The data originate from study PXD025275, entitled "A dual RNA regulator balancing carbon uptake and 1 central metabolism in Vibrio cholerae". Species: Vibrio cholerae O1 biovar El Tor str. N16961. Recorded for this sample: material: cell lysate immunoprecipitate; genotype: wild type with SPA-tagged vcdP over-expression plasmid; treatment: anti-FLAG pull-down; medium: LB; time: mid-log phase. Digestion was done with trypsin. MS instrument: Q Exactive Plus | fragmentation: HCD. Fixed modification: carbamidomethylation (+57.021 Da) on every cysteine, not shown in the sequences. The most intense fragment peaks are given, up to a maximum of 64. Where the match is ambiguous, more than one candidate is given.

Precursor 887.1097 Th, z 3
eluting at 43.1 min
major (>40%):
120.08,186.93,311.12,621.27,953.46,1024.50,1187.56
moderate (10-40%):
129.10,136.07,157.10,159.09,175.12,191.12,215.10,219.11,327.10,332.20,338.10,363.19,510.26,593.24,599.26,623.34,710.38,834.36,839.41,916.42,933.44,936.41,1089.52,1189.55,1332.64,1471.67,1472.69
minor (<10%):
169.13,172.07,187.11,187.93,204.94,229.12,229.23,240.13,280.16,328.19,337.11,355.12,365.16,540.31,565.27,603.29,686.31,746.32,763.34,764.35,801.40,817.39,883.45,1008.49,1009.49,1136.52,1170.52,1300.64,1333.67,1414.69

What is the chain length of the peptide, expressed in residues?
Its length is 25 residues.

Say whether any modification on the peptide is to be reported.
No, none to report.

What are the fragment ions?
y_1 +R 175.12 | y_3 +TS 363.19 | y_4 +F 510.26 | y_5 +L 623.34 | y_6 +S 710.38 | y_7 +E 839.41 | y_8 +N 953.46 | y_9 +A 1024.50 | y_10 +Y 1187.56 | y_11 +I 1300.64 | y_12 +N 1414.69 | b_2 +AF 219.11 | b_3 +I 332.20 | b_7 763.34 | b_8 +A 834.36 | b_9 +V 933.44 | b_11 +VG 1089.52 | y_10-NH3 1170.52 | b_7-NH3 746.32 | b_9-NH3 916.42 | a_2 191.12 | int VG-CO 129.10 | int VG 157.10 | int GN 172.07 | imm(F) 120.08 | imm(Y) 136.07

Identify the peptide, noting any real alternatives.
- AFIMDNAAVVGVGNIYANESLFTSR [99%]

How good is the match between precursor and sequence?
Against the calculated m/z of 887.1110, the error is -1.5 ppm.

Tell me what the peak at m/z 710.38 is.
The peak at m/z 710.38 is y_6: the last 6 residues (SLFTSR), charge 1+.